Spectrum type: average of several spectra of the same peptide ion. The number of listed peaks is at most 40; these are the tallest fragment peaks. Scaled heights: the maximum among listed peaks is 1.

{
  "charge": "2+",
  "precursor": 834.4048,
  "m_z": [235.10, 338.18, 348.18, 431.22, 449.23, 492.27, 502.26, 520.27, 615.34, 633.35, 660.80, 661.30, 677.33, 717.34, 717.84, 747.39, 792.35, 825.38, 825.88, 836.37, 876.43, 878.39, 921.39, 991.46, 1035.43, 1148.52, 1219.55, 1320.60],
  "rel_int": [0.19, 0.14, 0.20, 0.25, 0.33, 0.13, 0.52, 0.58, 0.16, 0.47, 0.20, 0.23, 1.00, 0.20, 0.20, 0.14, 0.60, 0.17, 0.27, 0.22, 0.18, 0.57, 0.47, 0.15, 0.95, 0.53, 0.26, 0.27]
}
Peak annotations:
ion	m/z
y(2)	338.18
y(5)	677.33
y(6)	792.35
y(7)	921.39
y(8)	1035.43
y(9)	1148.52
y(10)	1219.55
y(11)	1320.60
y(11)^2+	660.80
y(12)^2+	717.34
b(2)	235.10
b(3)	348.18
b(4)	449.23
b(5)	520.27
b(6)	633.35
b(7)	747.39
b(8)	876.43
b(9)	991.46
b(4)-H2O	431.22
b(5)-H2O	502.26
b(6)-H2O	615.34
a(5)	492.27
precursor-H2O^2+	825.38
precursor-NH3^2+	825.88
y(11)^2+ iso1	661.30
y(12)^2+ iso1	717.84
Match: AYITALNEDPNQYR
Confidence: high
Chemical formula: C73H110N20O25
Share of listed intensity explained: 92%
Stretches of unproven order: A1-Y2, P10-Q12, Y13-R14

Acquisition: The sample originates from Zea mays. Fragment ions were generated by CID.